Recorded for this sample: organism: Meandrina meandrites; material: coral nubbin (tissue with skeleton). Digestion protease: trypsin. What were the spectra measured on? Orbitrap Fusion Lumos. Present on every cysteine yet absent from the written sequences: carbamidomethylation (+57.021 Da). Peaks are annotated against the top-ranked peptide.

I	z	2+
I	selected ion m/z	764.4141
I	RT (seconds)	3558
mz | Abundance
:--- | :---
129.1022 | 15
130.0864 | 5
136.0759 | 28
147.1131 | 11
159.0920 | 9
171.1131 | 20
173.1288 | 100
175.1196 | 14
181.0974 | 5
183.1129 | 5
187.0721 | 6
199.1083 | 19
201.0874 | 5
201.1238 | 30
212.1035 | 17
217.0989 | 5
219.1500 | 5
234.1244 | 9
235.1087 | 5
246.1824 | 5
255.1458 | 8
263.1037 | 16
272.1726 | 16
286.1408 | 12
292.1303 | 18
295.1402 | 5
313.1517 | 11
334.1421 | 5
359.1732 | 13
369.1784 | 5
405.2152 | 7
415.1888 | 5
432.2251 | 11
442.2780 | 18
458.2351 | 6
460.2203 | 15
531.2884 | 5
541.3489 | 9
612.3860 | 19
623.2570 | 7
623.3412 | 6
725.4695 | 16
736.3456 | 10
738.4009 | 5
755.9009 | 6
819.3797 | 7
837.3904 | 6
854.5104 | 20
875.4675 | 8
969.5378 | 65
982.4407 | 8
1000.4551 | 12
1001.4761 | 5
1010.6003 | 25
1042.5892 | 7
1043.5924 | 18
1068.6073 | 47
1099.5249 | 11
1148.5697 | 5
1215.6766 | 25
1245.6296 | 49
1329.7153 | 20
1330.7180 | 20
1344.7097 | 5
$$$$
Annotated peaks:
a(2) 171.1131
y(1) 175.1196
b(2)-H2O 181.0974
b(2) 199.1083
y(2)-NH3 255.1458
y(2) 272.1726
b(3)-H2O 295.1402
b(3) 313.1517
PNF internal 359.1732
a(4) 432.2251
y(4) 442.2780
b(4) 460.2203
y(5) 541.3489
y(6) 612.3860
y(7) 725.4695
prec-NH3(2+) 755.9009
y(8) 854.5104
y(9) 969.5378
y(10) 1068.6073
y(11) 1215.6766
y(12) 1329.7153
y(12) M+1 1330.7180
Top hit: TPNFVDELAVGIPR
Confidence: near certain, 99%
Modified residues: none
Elemental formula: C69H110N18O21
Calculated mass: 1526.8093 Da
Precursor mass error: +2.8 ppm
Explained intensity: 43%
Residues the ladder does not order: T1-P2, G11-I12